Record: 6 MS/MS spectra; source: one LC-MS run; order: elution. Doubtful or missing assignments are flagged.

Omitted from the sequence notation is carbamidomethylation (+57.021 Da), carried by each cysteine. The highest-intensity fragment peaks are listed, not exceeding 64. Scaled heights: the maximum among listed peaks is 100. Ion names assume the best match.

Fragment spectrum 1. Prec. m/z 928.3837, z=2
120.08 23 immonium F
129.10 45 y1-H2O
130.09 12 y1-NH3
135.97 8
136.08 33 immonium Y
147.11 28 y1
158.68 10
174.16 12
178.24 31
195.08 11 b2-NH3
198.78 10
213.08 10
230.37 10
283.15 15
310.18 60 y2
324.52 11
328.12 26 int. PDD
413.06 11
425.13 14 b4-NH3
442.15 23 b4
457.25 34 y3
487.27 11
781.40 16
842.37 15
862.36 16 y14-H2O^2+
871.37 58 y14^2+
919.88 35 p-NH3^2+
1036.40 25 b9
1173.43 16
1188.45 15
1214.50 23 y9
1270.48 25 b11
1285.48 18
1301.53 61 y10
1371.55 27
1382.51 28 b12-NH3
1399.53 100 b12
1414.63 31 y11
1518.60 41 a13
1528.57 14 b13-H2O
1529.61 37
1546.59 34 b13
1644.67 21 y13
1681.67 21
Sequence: NPDDISNEEYAEFYK and a sodium ion in place of a proton (+21.982 Da), position not fixed by the fragments (90%)

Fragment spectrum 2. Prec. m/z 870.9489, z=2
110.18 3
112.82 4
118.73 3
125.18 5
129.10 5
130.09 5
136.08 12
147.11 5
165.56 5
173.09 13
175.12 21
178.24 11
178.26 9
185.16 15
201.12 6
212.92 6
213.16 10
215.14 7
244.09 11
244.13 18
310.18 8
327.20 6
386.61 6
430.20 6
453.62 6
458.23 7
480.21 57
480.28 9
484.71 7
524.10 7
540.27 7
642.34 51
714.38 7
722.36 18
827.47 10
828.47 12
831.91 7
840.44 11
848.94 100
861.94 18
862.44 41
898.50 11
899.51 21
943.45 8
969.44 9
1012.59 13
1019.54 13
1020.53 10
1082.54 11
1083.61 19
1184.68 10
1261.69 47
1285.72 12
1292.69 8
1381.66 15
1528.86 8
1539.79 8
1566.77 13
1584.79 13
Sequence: unassigned

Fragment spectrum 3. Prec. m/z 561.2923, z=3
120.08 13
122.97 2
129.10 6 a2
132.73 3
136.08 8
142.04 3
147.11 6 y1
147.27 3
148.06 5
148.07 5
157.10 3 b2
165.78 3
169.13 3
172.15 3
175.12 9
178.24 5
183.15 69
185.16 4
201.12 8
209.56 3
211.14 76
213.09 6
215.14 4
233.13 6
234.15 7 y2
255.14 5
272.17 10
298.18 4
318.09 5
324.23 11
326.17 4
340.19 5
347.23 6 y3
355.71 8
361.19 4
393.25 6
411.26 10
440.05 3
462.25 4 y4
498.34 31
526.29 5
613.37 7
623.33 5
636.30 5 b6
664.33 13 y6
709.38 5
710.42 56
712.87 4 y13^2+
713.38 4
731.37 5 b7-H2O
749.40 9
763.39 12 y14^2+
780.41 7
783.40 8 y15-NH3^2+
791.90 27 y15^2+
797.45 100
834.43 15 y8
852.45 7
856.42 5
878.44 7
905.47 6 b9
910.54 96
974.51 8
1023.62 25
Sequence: VGTLDQLVGLSDDLSK and a sodium ion in place of a proton (+21.982 Da), position not fixed by the fragments (90%)

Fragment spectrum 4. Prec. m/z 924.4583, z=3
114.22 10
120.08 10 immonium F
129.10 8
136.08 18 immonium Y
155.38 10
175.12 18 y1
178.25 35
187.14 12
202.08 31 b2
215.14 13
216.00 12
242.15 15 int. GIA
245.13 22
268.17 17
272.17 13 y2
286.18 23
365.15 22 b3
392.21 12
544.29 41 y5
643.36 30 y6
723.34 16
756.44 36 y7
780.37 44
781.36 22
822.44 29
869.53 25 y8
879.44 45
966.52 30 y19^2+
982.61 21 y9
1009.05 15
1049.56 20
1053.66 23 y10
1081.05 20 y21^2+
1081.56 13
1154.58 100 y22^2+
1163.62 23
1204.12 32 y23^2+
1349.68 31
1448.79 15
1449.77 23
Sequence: SNYVFNDGIASVENADAILLVGTNPR, carrying a sodium ion in place of a proton (+21.982 Da) at an undetermined site (90%)

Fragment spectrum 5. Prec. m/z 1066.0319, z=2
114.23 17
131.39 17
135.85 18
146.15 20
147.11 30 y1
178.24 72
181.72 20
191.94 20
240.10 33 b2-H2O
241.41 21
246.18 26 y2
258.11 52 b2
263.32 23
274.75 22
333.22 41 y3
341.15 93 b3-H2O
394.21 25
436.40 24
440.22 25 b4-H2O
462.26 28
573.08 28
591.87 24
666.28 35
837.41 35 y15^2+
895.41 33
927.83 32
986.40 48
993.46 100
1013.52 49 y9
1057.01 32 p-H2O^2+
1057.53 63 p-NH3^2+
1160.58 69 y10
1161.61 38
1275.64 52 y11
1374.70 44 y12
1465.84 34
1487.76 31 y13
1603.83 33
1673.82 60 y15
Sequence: EQTVADLVDFPVSFVESVK with a sodium ion in place of a proton (+21.982 Da); the site is not settled (90%)

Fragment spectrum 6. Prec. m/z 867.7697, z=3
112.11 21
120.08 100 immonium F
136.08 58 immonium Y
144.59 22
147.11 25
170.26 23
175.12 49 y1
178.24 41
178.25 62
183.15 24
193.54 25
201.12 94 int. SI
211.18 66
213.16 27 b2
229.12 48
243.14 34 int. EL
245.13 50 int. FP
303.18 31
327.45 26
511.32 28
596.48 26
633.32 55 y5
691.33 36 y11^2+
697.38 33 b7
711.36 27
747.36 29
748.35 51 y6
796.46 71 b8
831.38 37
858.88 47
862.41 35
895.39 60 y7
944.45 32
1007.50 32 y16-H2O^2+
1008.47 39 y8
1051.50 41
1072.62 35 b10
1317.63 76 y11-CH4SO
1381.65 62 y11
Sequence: VLGELGQVLYFPFELM(+15.99)DEESIR via the M+1 peak (90%)
Mods: oxidation on M16
Elemental formula: C119H182N26O37S
Theoretical neutral mass: 2599.2880 Da
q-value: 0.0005
Order taken from the database: V1-L2, G3-Q7, L9-Y10, P12-E14, E18-I21

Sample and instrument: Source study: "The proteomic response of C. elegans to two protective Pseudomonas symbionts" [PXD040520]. Organism of origin: Caenorhabditis elegans. Sample details: material: whole body; genotype: wild type; treatment: Escherichia coli OP50 (control); time: 12 h post L4 (young adult); medium: peptone-free medium plates. Proteins were subjected to digestion with trypsin. The instrument in this experiment was Orbitrap Fusion Lumos; ions were fragmented by HCD.